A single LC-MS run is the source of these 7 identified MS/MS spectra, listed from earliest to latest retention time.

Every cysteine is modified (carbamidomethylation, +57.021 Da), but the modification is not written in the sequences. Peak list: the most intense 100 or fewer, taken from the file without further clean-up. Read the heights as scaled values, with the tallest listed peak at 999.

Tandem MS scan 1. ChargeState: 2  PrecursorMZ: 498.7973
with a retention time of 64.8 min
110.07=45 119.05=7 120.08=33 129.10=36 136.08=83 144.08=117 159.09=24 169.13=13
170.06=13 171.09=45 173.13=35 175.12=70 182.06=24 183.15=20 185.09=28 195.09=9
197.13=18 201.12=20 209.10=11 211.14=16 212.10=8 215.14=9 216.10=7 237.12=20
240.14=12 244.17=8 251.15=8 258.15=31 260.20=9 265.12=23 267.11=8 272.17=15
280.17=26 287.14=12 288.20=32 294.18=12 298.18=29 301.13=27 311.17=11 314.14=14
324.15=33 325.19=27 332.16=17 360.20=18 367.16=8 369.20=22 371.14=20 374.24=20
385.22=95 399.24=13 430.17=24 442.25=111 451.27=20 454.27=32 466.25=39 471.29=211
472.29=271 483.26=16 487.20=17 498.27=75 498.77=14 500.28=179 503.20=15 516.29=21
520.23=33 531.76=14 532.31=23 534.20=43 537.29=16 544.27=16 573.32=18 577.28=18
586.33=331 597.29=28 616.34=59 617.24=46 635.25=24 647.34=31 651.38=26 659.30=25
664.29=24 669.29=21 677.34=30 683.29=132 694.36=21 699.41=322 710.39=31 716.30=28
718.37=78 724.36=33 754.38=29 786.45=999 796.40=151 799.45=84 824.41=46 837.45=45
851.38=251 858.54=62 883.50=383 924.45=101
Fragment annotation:
| m/z | ion |
|---|---|
| 169.13 | int PV-CO |
| 173.13 | int SI-CO |
| 175.12 | y1 |
| 183.15 | a2 |
| 185.09 | int PS |
| 197.13 | int PV |
| 201.12 | int SI |
| 211.14 | b2 |
| 212.10 | int NP |
| 280.17 | b3-H2O |
| 298.18 | b3 |
| 311.17 | int NPV |
| 325.19 | int INP |
| 385.22 | y7-NH3++ |
| 442.25 | y8++ |
| 472.29 | y4 |
| 586.33 | y5 |
| 699.41 | y6 |
| 786.45 | y7 |
| 883.50 | y8 |
Hits:
* LPSINPVTR, probability 99%
Formula: C44H77N13O13
Taxon: Toxoplasma gondii

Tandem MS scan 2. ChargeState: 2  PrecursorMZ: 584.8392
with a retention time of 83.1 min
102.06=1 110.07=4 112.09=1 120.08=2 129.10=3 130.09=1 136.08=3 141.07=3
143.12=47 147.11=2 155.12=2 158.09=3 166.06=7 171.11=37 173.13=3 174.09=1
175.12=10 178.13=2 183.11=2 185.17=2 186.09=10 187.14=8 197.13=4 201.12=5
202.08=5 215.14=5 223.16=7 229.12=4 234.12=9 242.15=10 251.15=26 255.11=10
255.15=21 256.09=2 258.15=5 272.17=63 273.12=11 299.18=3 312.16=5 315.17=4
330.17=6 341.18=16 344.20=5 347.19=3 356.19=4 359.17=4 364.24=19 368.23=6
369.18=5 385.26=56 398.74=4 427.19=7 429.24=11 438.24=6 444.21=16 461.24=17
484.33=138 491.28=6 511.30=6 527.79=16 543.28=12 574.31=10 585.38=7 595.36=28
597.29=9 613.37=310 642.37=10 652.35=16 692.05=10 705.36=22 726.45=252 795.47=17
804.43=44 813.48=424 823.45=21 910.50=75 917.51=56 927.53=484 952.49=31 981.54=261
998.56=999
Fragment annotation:
| m/z | ion |
|---|---|
| 102.06 | E immonium |
| 112.09 | R-NH3 immonium |
| 143.12 | a2 |
| 158.09 | y1-NH3 |
| 171.11 | b2 |
| 173.13 | int SL-CO |
| 175.12 | y1 |
| 183.11 | int SL-H2O |
| 186.09 | int AN |
| 201.12 | int SL |
| 202.08 | int NS |
| 229.12 | int EV |
| 242.15 | b3 |
| 255.11 | int ANS-H2O |
| 255.15 | y2-NH3 |
| 272.17 | y2 |
| 273.12 | int ANS |
| 312.16 | int SLE-H2O |
| 330.17 | int SLE |
| 356.19 | b4 |
| 368.23 | y3-NH3 |
| 385.26 | y3 |
| 429.24 | int SLEV |
| 444.21 | int NSLE |
| 484.33 | y4 |
| 595.36 | y5-H2O |
| 613.37 | y5 |
| 726.45 | y6 |
| 795.47 | y7-H2O |
| 813.48 | y7 |
| 910.50 | y8-NH3 |
| 927.53 | y8 |
| 981.54 | y9-NH3 |
| 998.56 | y9 |
Hits:
* AVANSLEVIPR, probability 99%
Formula: C51H89N15O16
Taxon: Toxoplasma gondii

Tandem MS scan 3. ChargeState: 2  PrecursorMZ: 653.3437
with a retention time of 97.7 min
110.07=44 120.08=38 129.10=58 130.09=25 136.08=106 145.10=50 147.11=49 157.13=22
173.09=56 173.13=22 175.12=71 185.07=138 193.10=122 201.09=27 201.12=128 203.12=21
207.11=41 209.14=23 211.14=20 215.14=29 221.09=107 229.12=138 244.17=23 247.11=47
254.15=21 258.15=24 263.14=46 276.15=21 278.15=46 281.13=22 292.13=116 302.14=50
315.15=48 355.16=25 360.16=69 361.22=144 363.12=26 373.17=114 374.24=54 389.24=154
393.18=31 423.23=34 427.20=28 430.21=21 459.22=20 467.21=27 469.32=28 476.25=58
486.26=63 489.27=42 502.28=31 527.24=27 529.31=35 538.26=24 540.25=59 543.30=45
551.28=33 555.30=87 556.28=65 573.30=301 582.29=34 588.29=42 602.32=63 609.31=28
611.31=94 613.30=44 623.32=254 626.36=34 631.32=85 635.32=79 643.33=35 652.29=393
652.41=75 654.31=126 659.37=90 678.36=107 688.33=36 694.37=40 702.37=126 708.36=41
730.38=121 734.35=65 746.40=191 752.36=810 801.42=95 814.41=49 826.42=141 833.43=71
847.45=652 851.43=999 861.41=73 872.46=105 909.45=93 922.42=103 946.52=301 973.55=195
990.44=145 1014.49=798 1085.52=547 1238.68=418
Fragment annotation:
| m/z | ion |
|---|---|
| 129.10 | y1-H2O |
| 130.09 | y1-NH3 |
| 147.11 | y1 |
| 201.12 | a2 |
| 229.12 | b2 |
| 360.16 | b3 |
| 374.24 | y4 |
| 489.27 | y5 |
| 659.37 | y7 |
| 746.40 | y8 |
| 847.45 | y9 |
| 946.52 | y10 |
Hits:
* DLMVTSGIDGVAK, probability 99%
Formula: C55H96N14O20S
Taxon: Toxoplasma gondii
Probable co-eluting peptide: GYAYVEFDSVR (2+, m/z 653.31): y1 175.12, b2 221.09, b3 292.13, y3 361.22, y4 476.25, y5 623.32, y6 752.36, y7 851.43, y8 1014.49, y9 1085.52

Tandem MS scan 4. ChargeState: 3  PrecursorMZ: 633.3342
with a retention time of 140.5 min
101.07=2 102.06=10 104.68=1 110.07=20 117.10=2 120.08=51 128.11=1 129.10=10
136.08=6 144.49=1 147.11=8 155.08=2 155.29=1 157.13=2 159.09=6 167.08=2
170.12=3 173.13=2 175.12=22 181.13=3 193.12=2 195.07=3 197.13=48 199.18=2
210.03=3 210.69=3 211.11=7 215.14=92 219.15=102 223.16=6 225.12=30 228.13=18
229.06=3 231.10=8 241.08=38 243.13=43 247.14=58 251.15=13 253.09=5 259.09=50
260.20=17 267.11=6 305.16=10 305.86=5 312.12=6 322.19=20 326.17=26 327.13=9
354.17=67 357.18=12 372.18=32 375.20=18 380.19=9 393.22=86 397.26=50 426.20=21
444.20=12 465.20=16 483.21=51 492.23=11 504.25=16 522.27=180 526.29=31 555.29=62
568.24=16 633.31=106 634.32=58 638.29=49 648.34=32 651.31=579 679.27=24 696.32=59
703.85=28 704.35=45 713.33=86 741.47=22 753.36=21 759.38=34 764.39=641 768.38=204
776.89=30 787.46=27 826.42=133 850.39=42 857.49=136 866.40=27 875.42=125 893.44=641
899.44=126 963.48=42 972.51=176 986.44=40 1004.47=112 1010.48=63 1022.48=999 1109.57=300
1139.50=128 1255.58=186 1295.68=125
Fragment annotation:
| m/z | ion |
|---|---|
| 101.07 | Q immonium |
| 102.06 | E immonium |
| 110.07 | H immonium |
| 120.08 | F immonium |
| 129.10 | y1-H2O |
| 147.11 | y1 |
| 219.15 | a2 |
| 247.14 | b2 |
| 260.20 | y2 |
| 357.18 | int VQE |
| 375.20 | int FVQ |
| 380.19 | int LEH |
| 397.26 | y3 |
| 444.20 | int VQES |
| 526.29 | y4 |
| 555.29 | y9++ |
| 648.34 | y11++ |
| 703.85 | y12-H2O++ |
| 704.35 | y12-NH3++ |
| 768.38 | y13-NH3++ |
| 776.89 | y13++ |
| 826.42 | y14++ |
| 857.49 | y7 |
| 972.51 | y8 |
| 1109.57 | y9 |
| 1295.68 | y11 |
Hits:
* VFVQESVHDAFLEHLK, probability 99%
Formula: C88H132N22O25

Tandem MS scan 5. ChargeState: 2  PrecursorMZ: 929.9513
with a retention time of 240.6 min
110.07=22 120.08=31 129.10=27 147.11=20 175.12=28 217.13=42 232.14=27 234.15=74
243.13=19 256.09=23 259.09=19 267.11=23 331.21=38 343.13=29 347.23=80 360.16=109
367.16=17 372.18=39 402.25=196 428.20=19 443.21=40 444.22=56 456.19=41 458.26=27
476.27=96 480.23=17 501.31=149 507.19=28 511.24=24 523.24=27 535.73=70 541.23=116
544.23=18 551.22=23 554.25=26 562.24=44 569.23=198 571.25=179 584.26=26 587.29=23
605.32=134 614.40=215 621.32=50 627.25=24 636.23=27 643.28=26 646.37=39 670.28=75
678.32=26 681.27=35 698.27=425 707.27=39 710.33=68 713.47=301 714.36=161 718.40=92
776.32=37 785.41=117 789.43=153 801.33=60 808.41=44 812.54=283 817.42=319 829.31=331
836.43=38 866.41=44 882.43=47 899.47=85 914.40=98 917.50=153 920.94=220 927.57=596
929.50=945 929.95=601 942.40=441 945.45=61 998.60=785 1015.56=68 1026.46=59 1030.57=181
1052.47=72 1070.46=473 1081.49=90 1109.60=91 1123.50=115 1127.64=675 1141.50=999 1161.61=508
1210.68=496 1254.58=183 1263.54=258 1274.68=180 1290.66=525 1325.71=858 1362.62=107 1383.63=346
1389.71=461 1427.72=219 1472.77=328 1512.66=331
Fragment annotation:
| m/z | ion |
|---|---|
| 110.07 | H immonium |
| 129.10 | y1-H2O |
| 147.11 | y1 |
| 234.15 | y2 |
| 243.13 | int LE |
| 256.09 | b3-H2O |
| 259.09 | int EE |
| 343.13 | b4-H2O |
| 347.23 | y3 |
| 372.18 | int LEE |
| 458.26 | y4-H2O |
| 476.27 | y4 |
| 511.24 | int HEML |
| 535.73 | b10++ |
| 551.22 | b6-H2O |
| 562.24 | b11-H2O++ |
| 569.23 | b6 |
| 571.25 | b11++ |
| 605.32 | y5 |
| 670.28 | a7 |
| 698.27 | b7 |
| 714.36 | y12++ |
| 718.40 | y6 |
| 789.43 | y7 |
| 829.31 | b8 |
| 899.47 | y8-H2O |
| 914.40 | a9 |
| 917.50 | y8 |
| 920.94 | p-H2O++ |
| 929.95 | p++ |
| 942.40 | b9 |
| 1030.57 | y9 |
| 1052.47 | b10-H2O |
| 1070.46 | b10 |
| 1123.50 | b11-H2O |
| 1141.50 | b11 |
| 1161.61 | y10 |
| 1254.58 | b12 |
| 1290.66 | y11 |
| 1383.63 | b13 |
| 1427.72 | y12 |
| 1512.66 | b14 |
Hits:
* DSASAHEMLQALEELSK, probability 99%
Formula: C77H127N21O30S
Taxon: Toxoplasma gondii

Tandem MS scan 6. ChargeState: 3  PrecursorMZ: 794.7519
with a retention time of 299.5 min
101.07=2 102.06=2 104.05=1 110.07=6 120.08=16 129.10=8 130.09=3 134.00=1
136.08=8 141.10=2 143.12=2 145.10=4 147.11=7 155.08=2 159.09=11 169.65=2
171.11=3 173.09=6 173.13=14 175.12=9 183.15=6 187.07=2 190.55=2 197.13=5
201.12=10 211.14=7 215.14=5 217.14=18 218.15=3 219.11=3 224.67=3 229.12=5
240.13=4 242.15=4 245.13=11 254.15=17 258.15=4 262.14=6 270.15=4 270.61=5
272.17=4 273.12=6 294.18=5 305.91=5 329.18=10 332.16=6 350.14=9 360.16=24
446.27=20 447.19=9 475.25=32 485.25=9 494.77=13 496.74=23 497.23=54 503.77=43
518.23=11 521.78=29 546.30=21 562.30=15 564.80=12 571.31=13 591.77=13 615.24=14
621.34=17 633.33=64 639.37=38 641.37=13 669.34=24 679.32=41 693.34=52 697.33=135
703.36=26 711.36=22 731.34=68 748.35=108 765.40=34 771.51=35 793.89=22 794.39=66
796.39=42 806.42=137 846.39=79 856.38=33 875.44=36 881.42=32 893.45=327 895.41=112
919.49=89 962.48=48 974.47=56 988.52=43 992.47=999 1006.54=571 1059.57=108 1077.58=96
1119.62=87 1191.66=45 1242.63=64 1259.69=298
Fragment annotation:
| m/z | ion |
|---|---|
| 110.07 | H immonium |
| 120.08 | F immonium |
| 129.10 | y1-H2O |
| 130.09 | y1-NH3 |
| 147.11 | y1 |
| 173.13 | a2 |
| 183.15 | int LP-CO |
| 197.13 | int PV |
| 201.12 | b2 |
| 211.14 | int LP |
| 217.14 | int FP-CO |
| 245.13 | int FP |
| 262.14 | y2 |
| 350.14 | int PDH |
| 360.16 | int PFD |
| 447.19 | int PFDS |
| 475.25 | y4 |
| 494.77 | b9-H2O++ |
| 496.74 | y9++ |
| 503.77 | b9++ |
| 518.23 | int PFDSA |
| 633.33 | y6 |
| 669.34 | a6 |
| 679.32 | b6-H2O |
| 693.34 | int PDHFPV |
| 697.33 | b6 |
| 748.35 | y7 |
| 875.44 | b8-H2O |
| 893.45 | b8 |
| 895.41 | y8 |
| 974.47 | y9-H2O |
| 988.52 | b9-H2O |
| 992.47 | y9 |
| 1006.54 | b9 |
| 1119.62 | b10 |
| 1259.69 | b12-H2O |
Hits:
* SLPDHFPVLLASLPFDSANVDK, probability 90%
Formula: C110H168N26O33
Taxon: Toxoplasma gondii

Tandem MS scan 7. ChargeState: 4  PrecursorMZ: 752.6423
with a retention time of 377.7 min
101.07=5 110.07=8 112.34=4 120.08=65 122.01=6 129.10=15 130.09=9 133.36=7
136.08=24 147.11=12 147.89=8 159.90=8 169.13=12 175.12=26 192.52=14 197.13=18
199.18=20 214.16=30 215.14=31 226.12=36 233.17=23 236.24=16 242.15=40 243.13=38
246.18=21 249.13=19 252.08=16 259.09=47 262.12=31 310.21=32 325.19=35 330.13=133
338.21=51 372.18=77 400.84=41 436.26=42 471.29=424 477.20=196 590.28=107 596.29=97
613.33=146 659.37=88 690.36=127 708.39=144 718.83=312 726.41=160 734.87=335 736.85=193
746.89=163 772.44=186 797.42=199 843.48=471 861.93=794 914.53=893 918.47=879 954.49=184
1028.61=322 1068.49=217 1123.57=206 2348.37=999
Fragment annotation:
| m/z | ion |
|---|---|
| 101.07 | a1 |
| 110.07 | H immonium |
| 120.08 | F immonium |
| 129.10 | y1-H2O |
| 130.09 | y1-NH3 |
| 147.11 | y1 |
| 197.13 | int TL-H2O |
| 214.16 | a2 |
| 215.14 | int TL |
| 226.12 | int PQ |
| 242.15 | b2 |
| 243.13 | int IE |
| 246.18 | y2 |
| 259.09 | int EE |
| 262.12 | int FN |
| 325.19 | int PQV |
| 338.21 | b3-NH3 |
| 372.18 | int IEE |
| 471.29 | y4 |
| 596.29 | b5-NH3 |
| 613.33 | b5 |
| 690.36 | y11++ |
| 708.39 | b6-H2O |
| 726.41 | b6 |
| 746.89 | y12++ |
| 797.42 | y13++ |
| 861.93 | y14++ |
| 918.47 | y15++ |
| 954.49 | b24+++ |
Hits:
* QLIEEIFNNALETLEEEDRHLPQVK, probability 90%
Formula: C132H211N35O45
Taxon: Toxoplasma gondii

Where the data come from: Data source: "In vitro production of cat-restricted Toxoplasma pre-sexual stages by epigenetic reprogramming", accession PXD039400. The study covers Homo sapiens and Toxoplasma gondii RH. The sample: strain: RH AP2XII-1 mAID / AP2XI-2 mAID; material: infected human foreskin fibroblast cells; genotype: AP2XII-1 and AP2XI-2 conditional double knockdown (auxin-inducible degron); treatment: indole-3-acetic acid (AP2 depletion); time: 48 h; medium: DMEM with 10% fetal bovine serum. Digestion of the proteins employed trypsin. Source instrument: Q Exactive HF.